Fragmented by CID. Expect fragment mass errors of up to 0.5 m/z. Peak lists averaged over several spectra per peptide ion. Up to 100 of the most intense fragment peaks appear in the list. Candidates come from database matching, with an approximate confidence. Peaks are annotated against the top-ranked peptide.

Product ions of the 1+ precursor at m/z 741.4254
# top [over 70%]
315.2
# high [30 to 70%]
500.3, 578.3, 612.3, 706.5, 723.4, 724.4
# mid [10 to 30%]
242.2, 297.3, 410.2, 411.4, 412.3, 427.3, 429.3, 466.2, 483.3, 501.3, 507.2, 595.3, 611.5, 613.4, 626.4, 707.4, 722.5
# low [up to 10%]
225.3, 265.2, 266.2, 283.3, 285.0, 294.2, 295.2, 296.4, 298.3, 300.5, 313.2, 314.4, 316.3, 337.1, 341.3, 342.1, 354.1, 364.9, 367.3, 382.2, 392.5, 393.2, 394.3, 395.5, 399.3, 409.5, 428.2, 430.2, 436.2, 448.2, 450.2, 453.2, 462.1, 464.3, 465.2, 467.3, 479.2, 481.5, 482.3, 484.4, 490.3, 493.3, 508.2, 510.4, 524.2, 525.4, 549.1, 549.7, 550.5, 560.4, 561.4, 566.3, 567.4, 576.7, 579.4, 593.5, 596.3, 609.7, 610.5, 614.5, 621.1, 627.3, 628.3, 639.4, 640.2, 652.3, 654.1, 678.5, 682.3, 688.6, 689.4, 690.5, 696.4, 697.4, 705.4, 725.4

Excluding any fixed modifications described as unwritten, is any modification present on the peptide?
Negative.

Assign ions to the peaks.
* 242.2 = b2
* 297.3 = y3-H2O
* 315.2 = y3
* 427.3 = b4
* 428.2 = b4 iso1
* 429.3 = y4
* 430.2 = y4 iso1
* 483.3 = y5-NH3
* 484.4 = y5-NH3 iso1
* 500.3 = y5
* 501.3 = y5 iso1
* 578.3 = b6-NH3
* 579.4 = b6-NH3 iso1
* 595.3 = b6
* 596.3 = b6 iso1
* 723.4 = prec-H2O

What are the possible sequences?
LQANPAK
Conf.: 0.99

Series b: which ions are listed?
b2, b4 and b6.

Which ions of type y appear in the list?
y3, y4 and y5.